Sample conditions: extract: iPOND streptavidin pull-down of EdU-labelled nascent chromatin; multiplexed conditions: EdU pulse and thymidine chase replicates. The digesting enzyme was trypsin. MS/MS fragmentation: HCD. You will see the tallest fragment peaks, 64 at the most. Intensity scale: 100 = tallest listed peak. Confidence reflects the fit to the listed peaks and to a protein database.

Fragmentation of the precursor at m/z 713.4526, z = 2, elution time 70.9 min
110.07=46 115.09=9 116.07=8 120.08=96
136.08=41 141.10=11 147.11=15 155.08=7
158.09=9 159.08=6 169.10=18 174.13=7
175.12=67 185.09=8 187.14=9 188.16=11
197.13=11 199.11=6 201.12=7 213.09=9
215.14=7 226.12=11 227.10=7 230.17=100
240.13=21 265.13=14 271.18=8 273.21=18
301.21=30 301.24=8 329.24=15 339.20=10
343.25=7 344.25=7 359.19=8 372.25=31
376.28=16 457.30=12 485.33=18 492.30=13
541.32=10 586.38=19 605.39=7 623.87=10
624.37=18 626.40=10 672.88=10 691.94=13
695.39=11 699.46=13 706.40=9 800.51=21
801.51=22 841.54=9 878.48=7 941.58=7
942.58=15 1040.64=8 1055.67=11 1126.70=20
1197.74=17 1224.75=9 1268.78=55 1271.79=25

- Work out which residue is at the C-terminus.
  R, arginine.

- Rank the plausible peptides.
  (+229.16)-AALTLTPAAVLR, 0.99

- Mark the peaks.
  175.12 [y(1)]; 626.40 [y(6)]; 941.58 [y(9)]; 301.21 [b(1)]; 372.25 [b(2)]; 485.33 [b(3)]; 586.38 [b(4)]; 699.46 [b(5)]; 800.51 [b(6)]; 158.09 [y(1)-NH3]; 271.18 [y(2)-NH3]; 273.21 [a(1)]; 344.25 [a(2)]; 240.13 [internal-PAA]; 339.20 [internal-PAAV]; 230.17 [tag ion]

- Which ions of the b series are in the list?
  b1, b2, b3, b4, b5 and b6.

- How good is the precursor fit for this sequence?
  m/z (calc) = 713.4532; error = -0.8 ppm.

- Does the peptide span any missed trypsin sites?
  No missed sites.